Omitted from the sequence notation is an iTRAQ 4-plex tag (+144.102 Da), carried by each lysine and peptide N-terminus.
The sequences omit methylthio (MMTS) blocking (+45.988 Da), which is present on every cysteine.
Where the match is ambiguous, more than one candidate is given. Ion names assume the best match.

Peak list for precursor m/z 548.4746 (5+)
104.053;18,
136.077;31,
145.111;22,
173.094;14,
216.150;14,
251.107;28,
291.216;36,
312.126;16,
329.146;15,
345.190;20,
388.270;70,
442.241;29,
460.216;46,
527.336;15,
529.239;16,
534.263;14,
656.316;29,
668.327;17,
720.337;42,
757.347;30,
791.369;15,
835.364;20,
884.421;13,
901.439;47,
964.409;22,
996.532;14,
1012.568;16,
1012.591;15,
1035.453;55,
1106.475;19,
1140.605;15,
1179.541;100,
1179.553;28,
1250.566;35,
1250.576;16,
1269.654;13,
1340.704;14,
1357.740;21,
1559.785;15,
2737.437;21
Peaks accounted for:
y1+ +K 291.216
y2+ +P 388.270
y10+ 1357.740
y12+ +AM 1559.785
b1+ +A 216.150
b2+ +E 345.190
b3+ +D 460.216
b7+ 901.439
b9+ +YD 1179.541
b10+ +A 1250.576
y3-NH3+ 527.336
y7-NH3+ 1012.568
y8-NH3+ 1140.605
y9-NH3+ 1269.654
y10-NH3+ 1340.704
b5-NH3+ 656.316
b7-NH3+ 884.421
internal AEQ 329.146
internal DGRI 442.241
immonium M 104.053
immonium Y 136.077
whole tag 145.111
First choice: AEDGRIDYDAMAEQAERERPK
Certainty: 90%
Mods: only the fixed ones
Formula: C108[13C]6H184N34[15N]2O40S
Theoretical neutral mass: 2737.3333 Da
Matched intensity: 59%
Backbone bonds with an ion: 9 of 20
Measured neutral mass: 2737.337 Da

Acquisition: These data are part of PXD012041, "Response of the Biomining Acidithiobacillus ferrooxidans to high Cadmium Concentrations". The sample was prepared from Acidithiobacillus ferrooxidans ATCC 53993. Experimental condition: strain: ATCC 53993; material: cells; itraq mix: control (114), adapted to 100 mM CdSO4 (115), 60 min shock in 75 mM CdSO4 (116). The peptides come from proteins digested with trypsin. Acquired on TripleTOF 5600.